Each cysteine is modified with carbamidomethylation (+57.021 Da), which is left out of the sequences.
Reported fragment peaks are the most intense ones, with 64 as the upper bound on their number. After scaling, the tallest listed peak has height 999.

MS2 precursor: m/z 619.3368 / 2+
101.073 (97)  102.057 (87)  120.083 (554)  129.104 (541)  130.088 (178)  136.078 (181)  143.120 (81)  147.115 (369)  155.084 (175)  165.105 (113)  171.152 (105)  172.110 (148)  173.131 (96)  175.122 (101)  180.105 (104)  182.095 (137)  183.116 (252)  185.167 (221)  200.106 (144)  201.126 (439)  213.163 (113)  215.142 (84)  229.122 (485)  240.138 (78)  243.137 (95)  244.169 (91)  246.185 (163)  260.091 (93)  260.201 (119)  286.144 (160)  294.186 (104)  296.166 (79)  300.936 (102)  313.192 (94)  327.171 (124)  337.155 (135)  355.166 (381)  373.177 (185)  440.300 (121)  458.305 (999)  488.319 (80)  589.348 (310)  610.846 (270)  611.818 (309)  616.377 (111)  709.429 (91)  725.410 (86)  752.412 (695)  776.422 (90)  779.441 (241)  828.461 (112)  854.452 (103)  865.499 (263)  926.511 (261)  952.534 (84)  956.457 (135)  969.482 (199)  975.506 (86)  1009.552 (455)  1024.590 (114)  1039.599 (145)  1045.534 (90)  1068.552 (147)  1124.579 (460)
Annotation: [(129.104, "y1-H2O"), (130.088, "y1-NH3"), (136.078, "immonium Y"), (147.115, "y1"), (201.126, "a2"), (215.142, "internal TL"), (229.122, "b2"), (260.091, "internal DGS"), (260.201, "y2"), (286.144, "b3"), (355.166, "b4-H2O"), (373.177, "b4"), (458.305, "y4"), (589.348, "y5"), (752.412, "y6"), (865.499, "y7"), (952.534, "y8"), (1009.552, "y9"), (1124.579, "y10")]
Top hit: IDGSIYMPTLK (secure)
Modifications: none
Calculated mass: 1236.6424 Da
Error: +13.4 ppm
Share of listed intensity explained: 50%
Species: Brochothrix thermosphacta
Observed mass: 1236.659 Da

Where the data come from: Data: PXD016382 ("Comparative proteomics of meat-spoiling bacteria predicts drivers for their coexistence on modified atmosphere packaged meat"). Recorded for this sample: material: bacterial cells; medium: meat simulation medium; time: exponential growth phase. Digestion: trypsin. Acquisition: HCD on Q Exactive HF-X.